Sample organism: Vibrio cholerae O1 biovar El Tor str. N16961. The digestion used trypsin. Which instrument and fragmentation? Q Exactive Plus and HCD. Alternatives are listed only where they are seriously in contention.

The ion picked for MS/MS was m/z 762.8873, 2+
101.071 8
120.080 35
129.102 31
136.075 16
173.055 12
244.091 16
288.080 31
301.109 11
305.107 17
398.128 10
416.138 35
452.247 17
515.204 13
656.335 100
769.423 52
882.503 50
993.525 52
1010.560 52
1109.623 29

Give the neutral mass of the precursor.
Subtract 1.00728 from the m/z and multiply the result by 2: 1523.760 Da.

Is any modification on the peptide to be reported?
No, none.

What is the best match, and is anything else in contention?
DGDQVQLIGFGTFK, almost certain, 99%

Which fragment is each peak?
101.071 imm(Q), 120.080 imm(F), 129.102 y1-H2O, 173.055 b2, 244.091 int(DQ), 288.080 b3, 398.128 b4-H2O, 416.138 b4, 452.247 y4, 515.204 b5, 656.335 y6, 769.423 y7, 882.503 y8, 993.525 y9-NH3, 1010.560 y9, 1109.623 y10

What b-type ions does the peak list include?
b2, b3, b4 and b5.

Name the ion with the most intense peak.
The ion at m/z 656.335 is y6, corresponding to the last 6 residues (GFGTFK), charge 1+.

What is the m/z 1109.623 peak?
Ion: y10. m/z: 1109.623. Corresponds to the last 10 residues (VQLIGFGTFK), charge 1+.

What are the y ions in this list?
y4, y6, y7, y8, y9 and y10.